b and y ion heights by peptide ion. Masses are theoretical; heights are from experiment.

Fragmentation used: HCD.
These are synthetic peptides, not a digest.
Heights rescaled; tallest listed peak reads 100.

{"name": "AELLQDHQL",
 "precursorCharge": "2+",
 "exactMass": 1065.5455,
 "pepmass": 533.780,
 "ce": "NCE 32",
 "Mz": [132.102, 201.087, 260.160, 314.171, 320.656, 377.198, 397.219, 427.255, 433.740, 468.233, 512.246, 555.314, 640.305, 753.389, 866.473, 935.458, 995.516],
 "RelativeIntensity": [2, 100, 6, 34, 1, 3, 25, 2, 2, 1, 21, 1, 35, 47, 32, 1, 2],
 "ann": ["y1", "b2", "y2", "b3", "y5++", "y6++", "y3", "b4", "y7++", "b8++", "y4", "b5", "y5", "y6", "y7", "b8", "y8"]}

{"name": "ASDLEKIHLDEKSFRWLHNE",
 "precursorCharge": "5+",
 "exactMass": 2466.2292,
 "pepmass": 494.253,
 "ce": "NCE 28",
 "Mz": [148.060, 159.076, 262.103, 274.103, 399.162, 447.738, 449.226, 525.263, 544.767, 561.793, 570.950, 608.644, 608.815, 651.343, 673.336, 694.357, 730.849, 732.052, 770.394, 787.392, 855.921],
 "RelativeIntensity": [100, 55, 55, 18, 21, 7, 43, 23, 36, 70, 31, 21, 23, 52, 31, 75, 38, 53, 20, 30, 18],
 "ann": ["y1", "b2", "y2", "b3", "y3", "b8++", "y10+++", "y12+++", "y8++", "b10++", "y13+++", "y14+++", "y9++", "y15+++", "y10++", "y16+++", "y11++", "y17+++", "y18+++", "y12++", "y13++"]}

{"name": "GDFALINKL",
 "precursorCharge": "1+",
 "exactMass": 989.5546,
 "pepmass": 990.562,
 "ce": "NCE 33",
 "Mz": [260.197, 320.124, 374.240, 391.161, 487.324, 504.245, 617.329],
 "RelativeIntensity": [14, 74, 32, 100, 8, 71, 10],
 "ann": ["y2", "b3", "y3", "b4", "y4", "b5", "b6"]}

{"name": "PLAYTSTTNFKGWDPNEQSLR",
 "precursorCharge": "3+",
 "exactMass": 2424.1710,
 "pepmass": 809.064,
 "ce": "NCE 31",
 "Mz": [175.119, 211.144, 282.181, 375.235, 422.220, 445.245, 503.294, 546.292, 641.327, 665.331, 738.865, 791.880, 843.432, 846.410, 896.934, 897.428, 940.450, 958.459, 990.974, 1072.506, 1108.024, 1144.538, 1164.566, 1201.560, 1329.655, 1476.723],
 "RelativeIntensity": [18, 59, 53, 4, 8, 8, 8, 3, 5, 6, 4, 6, 100, 10, 9, 11, 22, 22, 29, 27, 57, 7, 12, 41, 16, 5],
 "ann": ["y1", "b2", "b3", "y3", "y7++", "b4", "y4", "b5", "b12++", "y11++", "y12++", "b14++", "y7", "y14++", "y15++", "b16++", "y16++", "y8", "y17++", "y18++", "y19++", "y9", "y20++", "y10", "y11", "y12"]}

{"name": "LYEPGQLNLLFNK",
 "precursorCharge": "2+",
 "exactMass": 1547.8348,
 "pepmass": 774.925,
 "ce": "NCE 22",
 "Mz": [147.113, 261.156, 277.155, 406.197, 408.224, 503.250, 521.308, 523.803, 560.271, 572.330, 634.392, 636.851, 688.330, 718.383, 748.435, 801.414, 861.519, 915.457, 989.578, 1028.541, 1046.599, 1141.625, 1143.652, 1272.695, 1288.694, 1402.737, 1435.758],
 "RelativeIntensity": [2, 6, 42, 36, 10, 1, 5, 1, 1, 100, 2, 34, 3, 3, 7, 2, 7, 1, 1, 2, 3, 4, 87, 11, 2, 1, 1],
 "ann": ["y1", "y2", "b2", "b3", "y3", "b4", "y4", "y9++", "b5", "y10++", "y5", "y11++", "b6", "y12++", "y6", "b7", "y7", "b8", "y8", "b9", "y9", "b10", "y10", "y11", "b11", "b12", "y12"]}

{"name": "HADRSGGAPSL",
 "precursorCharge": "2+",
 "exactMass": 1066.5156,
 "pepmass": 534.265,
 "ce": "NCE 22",
 "Mz": [110.071, 132.102, 209.103, 316.187, 324.130, 376.675, 387.224, 425.202, 468.718, 681.306, 744.400, 752.343, 859.427, 930.464, 936.428],
 "RelativeIntensity": [17, 2, 31, 84, 5, 12, 3, 30, 74, 5, 8, 100, 32, 27, 4],
 "ann": ["Imm-H", "y1", "b2", "y3", "b3", "b8++", "y4", "b9++", "b10++", "b7", "y8", "b8", "y9", "y10", "b10"]}

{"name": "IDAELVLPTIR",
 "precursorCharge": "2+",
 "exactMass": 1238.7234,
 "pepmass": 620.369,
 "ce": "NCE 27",
 "Mz": [175.119, 229.118, 288.203, 300.155, 389.251, 406.274, 429.198, 470.795, 486.303, 506.314, 542.282, 599.388, 641.350, 698.456, 754.435, 811.540, 940.583, 1011.620, 1126.647],
 "RelativeIntensity": [5, 47, 1, 30, 2, 2, 67, 1, 97, 1, 21, 100, 20, 97, 4, 49, 16, 19, 11],
 "ann": ["y1", "b2", "y2", "b3", "y3", "y7++", "b4", "y8++", "y4", "y9++", "b5", "y5", "b6", "y6", "b7", "y7", "y8", "y9", "y10"]}

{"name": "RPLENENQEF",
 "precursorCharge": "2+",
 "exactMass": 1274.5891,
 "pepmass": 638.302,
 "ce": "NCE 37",
 "Mz": [166.086, 254.161, 367.245, 370.190, 427.212, 491.241, 496.288, 610.331, 739.373, 853.416, 981.475, 1110.517],
 "RelativeIntensity": [89, 29, 34, 6, 16, 13, 61, 63, 100, 98, 43, 15],
 "ann": ["y1", "b2", "b3", "b6++", "b7++", "b8++", "b4", "b5", "b6", "b7", "b8", "b9"]}

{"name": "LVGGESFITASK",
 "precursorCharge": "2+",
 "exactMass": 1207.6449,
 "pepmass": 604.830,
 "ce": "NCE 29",
 "Mz": [147.113, 213.160, 234.145, 270.181, 305.182, 327.203, 406.230, 456.245, 519.314, 548.288, 666.382, 690.346, 753.414, 882.457, 939.478, 996.500, 1095.568],
 "RelativeIntensity": [6, 51, 6, 5, 6, 2, 18, 2, 6, 6, 6, 2, 12, 4, 7, 100, 7],
 "ann": ["y1", "b2", "y2", "b3", "y3", "b4", "y4", "b5", "y5", "y11++", "y6", "b7", "y7", "y8", "y9", "y10", "y11"]}

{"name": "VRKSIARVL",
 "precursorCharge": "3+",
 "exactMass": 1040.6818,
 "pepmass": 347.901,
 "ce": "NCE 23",
 "Mz": [132.102, 192.640, 229.658, 231.170, 236.156, 256.177, 286.200, 292.698, 328.216, 329.716, 384.272, 387.271, 393.763, 406.267, 455.801, 458.309, 471.304, 471.814, 571.393, 584.388, 658.425],
 "RelativeIntensity": [3, 3, 1, 1, 11, 3, 5, 9, 2, 1, 27, 9, 1, 7, 6, 100, 10, 10, 15, 1, 5],
 "ann": ["y1", "b3++", "y4++", "y2", "b4++", "b2", "y5++", "b5++", "b6++", "y6++", "b3", "y3", "y7++", "b7++", "b8++", "y4", "b4", "y8++", "y5", "b5", "y6"]}

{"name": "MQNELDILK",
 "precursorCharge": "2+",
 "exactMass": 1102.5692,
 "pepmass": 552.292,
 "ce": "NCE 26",
 "Mz": [147.113, 260.106, 260.197, 373.281, 374.149, 422.742, 486.772, 488.308, 503.192, 601.392, 616.276, 730.435, 731.303, 844.477, 957.471, 972.536],
 "RelativeIntensity": [9, 44, 9, 7, 5, 1, 13, 8, 4, 12, 1, 12, 3, 100, 1, 15],
 "ann": ["y1", "b2", "y2", "y3", "b3", "y7++", "y8++", "y4", "b4", "y5", "b5", "y6", "b6", "y7", "b8", "y8"]}

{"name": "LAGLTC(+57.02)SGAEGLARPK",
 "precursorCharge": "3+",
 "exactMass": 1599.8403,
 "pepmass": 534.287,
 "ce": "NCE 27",
 "Mz": [147.113, 185.128, 236.156, 242.150, 244.166, 292.698, 321.208, 355.234, 385.730, 400.267, 421.248, 449.759, 456.282, 471.304, 493.275, 573.290, 584.388, 616.312, 623.814, 641.409, 679.348, 680.356, 708.867, 744.385, 760.366, 770.452, 831.403, 841.489, 898.510, 985.543, 1017.467, 1145.573, 1246.621],
 "RelativeIntensity": [1, 19, 1, 8, 3, 1, 1, 2, 1, 1, 1, 1, 1, 4, 2, 8, 1, 1, 33, 6, 1, 6, 100, 45, 1, 3, 1, 1, 2, 2, 1, 1, 1],
 "ann": ["y1", "b2", "y4++", "b3", "y2", "y5++", "y6++", "b4", "y7++", "y3", "y8++", "y9++", "b5", "y4", "y10++", "y11++", "y5", "b6", "y12++", "y6", "b14++", "y13++", "y14++", "y15++", "b8", "y7", "b9", "y8", "y9", "y10", "b11", "y11", "y12"]}

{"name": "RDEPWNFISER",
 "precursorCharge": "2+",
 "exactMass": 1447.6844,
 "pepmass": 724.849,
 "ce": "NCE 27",
 "Mz": [175.119, 272.135, 304.162, 391.194, 399.680, 401.178, 473.214, 504.278, 524.764, 529.756, 573.272, 651.346, 684.310, 765.389, 798.353, 945.421, 951.468, 1048.521, 1058.505, 1145.537, 1177.564, 1274.580, 1292.591],
 "RelativeIntensity": [71, 55, 3, 5, 3, 100, 8, 4, 3, 3, 2, 4, 6, 4, 12, 12, 2, 61, 16, 5, 25, 31, 14],
 "ann": ["y1", "b2", "y2", "y3", "b6++", "b3", "b7++", "y4", "y8++", "b8++", "b9++", "y5", "b5", "y6", "b6", "b7", "y7", "y8", "b8", "b9", "y9", "b10", "y10"]}

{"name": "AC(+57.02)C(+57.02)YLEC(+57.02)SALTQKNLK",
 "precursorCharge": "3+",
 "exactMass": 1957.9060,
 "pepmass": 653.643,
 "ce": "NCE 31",
 "Mz": [147.113, 232.075, 260.197, 366.224, 374.240, 392.106, 422.766, 458.285, 501.801, 502.335, 555.169, 581.816, 630.393, 646.337, 668.253, 702.879, 731.441, 784.411, 797.296, 844.525, 864.426, 915.562, 944.442, 1002.594, 1162.625, 1291.667, 1404.752],
 "RelativeIntensity": [41, 100, 17, 11, 33, 28, 9, 8, 6, 30, 7, 38, 24, 53, 8, 64, 70, 70, 5, 52, 87, 28, 4, 44, 42, 41, 19],
 "ann": ["y1", "b2", "y2", "y6++", "y3", "b3", "y7++", "y8++", "y9++", "y4", "b4", "y10++", "y5", "y11++", "b5", "y12++", "y6", "y13++", "b6", "y7", "y14++", "y8", "y15++", "y9", "y10", "y11", "y12"]}